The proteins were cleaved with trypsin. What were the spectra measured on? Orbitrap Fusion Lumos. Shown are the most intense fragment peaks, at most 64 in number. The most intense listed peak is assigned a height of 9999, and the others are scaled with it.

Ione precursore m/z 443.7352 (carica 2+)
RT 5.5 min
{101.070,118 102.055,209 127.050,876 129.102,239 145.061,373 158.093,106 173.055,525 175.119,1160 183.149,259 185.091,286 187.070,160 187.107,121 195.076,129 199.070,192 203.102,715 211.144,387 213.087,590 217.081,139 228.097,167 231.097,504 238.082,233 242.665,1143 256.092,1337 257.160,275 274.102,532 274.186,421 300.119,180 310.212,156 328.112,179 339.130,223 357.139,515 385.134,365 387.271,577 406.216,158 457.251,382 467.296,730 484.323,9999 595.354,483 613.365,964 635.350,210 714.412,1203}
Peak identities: y1 +R = 175.119, y2 +V = 274.186, y3 +L = 387.271, y4 +P = 484.323, y4(2+) = 242.665, y5 +E = 613.365, y6 +T = 714.412, b2 +GD = 173.055, b3 +T = 274.102, y1-NH3 = 158.093, y2-NH3 = 257.160, y4-NH3 = 467.296, y5-H2O = 595.354, y7-H2O(2+) = 406.216, b3-H2O = 256.092, b4-H2O = 385.134, a2 = 145.061, int. PL-CO = 183.149, int. DT-H2O = 199.070, int. TE-CO = 203.102, int. PL = 211.144, int. TE-H2O = 213.087, int. DT = 217.081, int. TE = 231.097, int. PLV = 310.212, E immonium = 102.055
Interpretation: GDTEPLVR (prob. 99%)
Molecular formula: C37H63N11O14
Share of listed intensity explained: 85%
Cleavages seen: 6 of 7
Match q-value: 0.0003
Observed mass: 885.456 Da
Residues whose order the peaks leave open: G1-D2